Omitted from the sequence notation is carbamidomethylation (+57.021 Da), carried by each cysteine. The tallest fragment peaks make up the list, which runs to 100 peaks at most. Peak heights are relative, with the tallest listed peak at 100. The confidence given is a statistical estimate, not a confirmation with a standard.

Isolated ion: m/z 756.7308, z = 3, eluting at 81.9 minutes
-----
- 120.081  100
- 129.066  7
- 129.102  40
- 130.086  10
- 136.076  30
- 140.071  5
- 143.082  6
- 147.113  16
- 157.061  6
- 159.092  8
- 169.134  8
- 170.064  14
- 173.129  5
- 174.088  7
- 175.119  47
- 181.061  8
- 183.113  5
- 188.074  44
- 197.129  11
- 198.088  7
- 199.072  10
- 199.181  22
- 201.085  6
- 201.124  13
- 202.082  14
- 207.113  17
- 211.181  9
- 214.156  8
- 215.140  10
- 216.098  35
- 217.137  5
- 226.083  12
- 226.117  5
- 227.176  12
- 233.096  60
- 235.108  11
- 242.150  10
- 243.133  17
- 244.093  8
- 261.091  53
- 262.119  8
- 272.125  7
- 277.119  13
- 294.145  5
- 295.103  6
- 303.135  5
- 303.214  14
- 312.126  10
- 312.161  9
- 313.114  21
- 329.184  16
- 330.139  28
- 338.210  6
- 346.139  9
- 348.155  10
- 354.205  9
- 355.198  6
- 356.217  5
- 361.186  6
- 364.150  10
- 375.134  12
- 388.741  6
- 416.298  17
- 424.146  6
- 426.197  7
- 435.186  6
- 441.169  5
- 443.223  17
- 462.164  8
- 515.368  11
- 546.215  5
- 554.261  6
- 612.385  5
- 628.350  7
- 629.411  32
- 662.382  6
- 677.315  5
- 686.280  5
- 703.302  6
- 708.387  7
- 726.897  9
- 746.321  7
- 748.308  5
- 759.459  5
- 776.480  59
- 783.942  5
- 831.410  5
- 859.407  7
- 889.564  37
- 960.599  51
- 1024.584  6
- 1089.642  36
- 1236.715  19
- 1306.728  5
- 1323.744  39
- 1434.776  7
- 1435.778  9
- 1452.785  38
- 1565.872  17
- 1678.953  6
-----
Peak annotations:
- 175.119: y1 +R
- 303.214: y2 +K
- 416.298: y3 +I
- 515.368: y4 +V
- 629.411: y5 +N
- 776.480: y6 +F
- 388.741: y6^2+
- 889.564: y7 +L
- 960.599: y8 +A
- 1089.642: y9 +E
- 1236.715: y10 +F
- 1323.744: y11 +S
- 662.382: y11^2+
- 1452.785: y12 +E
- 726.897: y12^2+
- 1565.872: y13 +I
- 1678.953: y14 +L
- 261.091: b2 +ME
- 375.134: b3 +N
- 462.164: b4 +S
- 703.302: b6 +QL
- 612.385: y5-NH3
- 759.459: y6-NH3
- 1306.728: y11-NH3
- 1434.776: y12-H2O
- 686.280: b6-NH3
- 233.096: a2
- 174.088: int(NS-CO)
- 198.088: int(SQ-H2O)
- 199.181: int(LI-CO)
- 202.082: int(NS)
- 207.113: int(SF-CO)
- 214.156: int(QL-CO)
- 215.140: int(IE-CO)
- 216.098: int(SQ)
- 226.083: int(EN-H2O)
- 227.176: int(LI)
- 235.108: int(SF)
- 242.150: int(QL)
- 243.133: int(IE)
- 244.093: int(EN)
- 262.119: int(FN)
- 277.119: int(FE)
- 329.184: int(SQL)
- 330.139: int(NSQ)
- 338.210: int(LIE-H2O)
- 346.139: int(ESF-H2O)
- 348.155: int(FEA)
- 356.217: int(LIE)
- 361.186: int(FNV)
- 364.150: int(ESF)
- 435.186: int(SFEA)
- 443.223: int(NSQL)
- 120.081: F immonium
- 1435.778: y12-H2O iso1
Sequences that fit:
- MENSQLIESFEALFNVIKR	99%
Molecular formula: C101H162N26O31S
Theoretical neutral mass: 2267.1620 Da
Bonds covered: 17 of 18
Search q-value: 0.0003
Species: Treponema denticola
Order taken from the database: M1-E2

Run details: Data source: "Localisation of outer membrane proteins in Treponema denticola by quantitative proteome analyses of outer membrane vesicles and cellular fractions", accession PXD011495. organism=Treponema denticola ATCC 35405. Conditions of this sample: strain: ATCC 35405. The proteins were cleaved with trypsin. Fragmentation: HCD; instrument: Q Exactive.